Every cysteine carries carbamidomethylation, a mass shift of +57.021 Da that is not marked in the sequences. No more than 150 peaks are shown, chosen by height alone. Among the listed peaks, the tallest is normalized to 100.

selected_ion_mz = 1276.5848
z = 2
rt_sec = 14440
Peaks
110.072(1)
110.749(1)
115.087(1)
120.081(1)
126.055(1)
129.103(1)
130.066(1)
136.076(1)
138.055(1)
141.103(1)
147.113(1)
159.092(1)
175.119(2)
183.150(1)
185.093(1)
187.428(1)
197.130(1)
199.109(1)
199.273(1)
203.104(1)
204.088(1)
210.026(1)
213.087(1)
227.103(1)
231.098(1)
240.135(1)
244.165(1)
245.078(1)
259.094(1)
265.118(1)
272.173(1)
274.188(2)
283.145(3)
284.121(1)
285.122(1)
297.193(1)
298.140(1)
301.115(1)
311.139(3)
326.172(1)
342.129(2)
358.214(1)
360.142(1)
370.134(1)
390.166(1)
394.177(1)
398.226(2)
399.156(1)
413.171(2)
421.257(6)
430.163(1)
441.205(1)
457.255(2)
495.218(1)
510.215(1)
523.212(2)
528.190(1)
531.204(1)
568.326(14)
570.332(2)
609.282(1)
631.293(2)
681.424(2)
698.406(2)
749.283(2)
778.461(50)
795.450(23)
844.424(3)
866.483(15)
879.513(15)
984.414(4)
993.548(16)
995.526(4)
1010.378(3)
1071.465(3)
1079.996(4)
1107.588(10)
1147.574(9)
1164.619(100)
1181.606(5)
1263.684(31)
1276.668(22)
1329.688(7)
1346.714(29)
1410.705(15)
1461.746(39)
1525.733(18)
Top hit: FYTEEGNWDM(ox)VGNNTPIFFVR (prob. 0.99)
Chemical formula: C117H162N28O35S; Mass error: +2.8 ppm; Matched intensity: 75%; Cleavages seen: 13 of 20; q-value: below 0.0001; From protein: Peroxisomal catalase (Q9XZD5); Taxon: Toxoplasma gondii
Marked peaks: [(120.081, "F immonium"), (136.076, "Y immonium"), (159.092, "W immonium"), (175.119, "y1"), (199.109, "int TP"), (203.104, "int TE-28"), (213.087, "int TE-18"), (231.098, "int TE"), (259.094, "int EE"), (265.118, "int YT"), (274.188, "y2"), (283.145, "a2"), (301.115, "int EGN"), (311.139, "b2"), (342.129, "int TEE-18"), (358.214, "int PIF"), (360.142, "int TEE"), (394.177, "b3-18"), (421.257, "y3"), (523.212, "b4-18"), (568.326, "y4"), (778.461, "y6"), (879.513, "y7"), (993.548, "y8"), (1010.378, "b8-17"), (1107.588, "y9"), (1147.574, "y10-17"), (1164.619, "y10"), (1263.684, "y11"), (1346.714, "y12-64"), (1410.705, "y12"), (1461.746, "y13-64"), (1525.733, "y13")]

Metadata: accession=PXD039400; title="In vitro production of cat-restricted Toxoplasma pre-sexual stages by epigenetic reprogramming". Species in the dataset: Homo sapiens and Toxoplasma gondii RH. Experimental condition: strain: RH AP2XII-1 mAID / AP2XI-2 mAID; material: infected human foreskin fibroblast cells; genotype: AP2XII-1 and AP2XI-2 conditional double knockdown (auxin-inducible degron); treatment: indole-3-acetic acid (AP2 depletion); time: 48 h; medium: DMEM with 10% fetal bovine serum. The proteins had been digested by trypsin. The mass spectrometer used for acquisition was Q Exactive HF.